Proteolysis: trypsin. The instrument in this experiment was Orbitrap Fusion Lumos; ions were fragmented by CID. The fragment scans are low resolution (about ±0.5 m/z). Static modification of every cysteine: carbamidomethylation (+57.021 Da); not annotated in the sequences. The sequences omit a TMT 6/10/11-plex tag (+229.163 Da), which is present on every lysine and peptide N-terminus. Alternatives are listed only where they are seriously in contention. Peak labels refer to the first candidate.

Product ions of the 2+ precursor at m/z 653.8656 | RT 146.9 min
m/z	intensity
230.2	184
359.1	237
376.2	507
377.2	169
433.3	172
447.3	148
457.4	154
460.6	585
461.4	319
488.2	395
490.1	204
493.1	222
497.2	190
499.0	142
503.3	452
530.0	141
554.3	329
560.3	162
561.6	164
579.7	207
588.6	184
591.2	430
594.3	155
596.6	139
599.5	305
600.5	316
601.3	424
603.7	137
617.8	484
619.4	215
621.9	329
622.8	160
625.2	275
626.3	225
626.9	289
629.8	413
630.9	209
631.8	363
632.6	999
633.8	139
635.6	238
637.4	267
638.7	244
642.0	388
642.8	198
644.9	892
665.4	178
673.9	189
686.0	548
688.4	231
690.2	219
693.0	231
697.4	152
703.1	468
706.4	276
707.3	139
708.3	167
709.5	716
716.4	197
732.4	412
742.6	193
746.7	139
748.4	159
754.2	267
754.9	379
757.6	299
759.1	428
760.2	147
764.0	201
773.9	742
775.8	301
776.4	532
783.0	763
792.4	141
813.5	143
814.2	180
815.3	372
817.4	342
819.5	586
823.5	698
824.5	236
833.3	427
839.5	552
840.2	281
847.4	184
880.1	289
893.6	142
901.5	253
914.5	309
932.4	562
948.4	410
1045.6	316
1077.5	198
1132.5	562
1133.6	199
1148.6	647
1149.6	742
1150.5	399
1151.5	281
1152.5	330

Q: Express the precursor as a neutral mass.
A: Using (m/z − 1.00728) × 2, the mass is 1305.717 Da.

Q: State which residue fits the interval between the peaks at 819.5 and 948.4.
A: A residue mass of 129.0, that of glutamate (E), matches the observed gap of 128.9.

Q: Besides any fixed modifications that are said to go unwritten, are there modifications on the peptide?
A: None to report.

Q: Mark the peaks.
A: 706.4 y6 | 819.5 y7 | 948.4 y8 | 359.1 b1 | 488.2 b2 | 601.3 b3 | 732.4 b4 | 833.3 b5 | 932.4 b6 | 1045.6 b7 | 1132.5 b8 | 688.4 y6-H2O | 644.9 p-H2O++ | 707.3 y6 M+1 | 1133.6 b8 M+1

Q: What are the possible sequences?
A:
- EELMTVLSR - very high

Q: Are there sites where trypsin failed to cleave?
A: None present.

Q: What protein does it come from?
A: Laminin subunit alpha-3 (Lama3, Q61789), residues 1601 to 1609.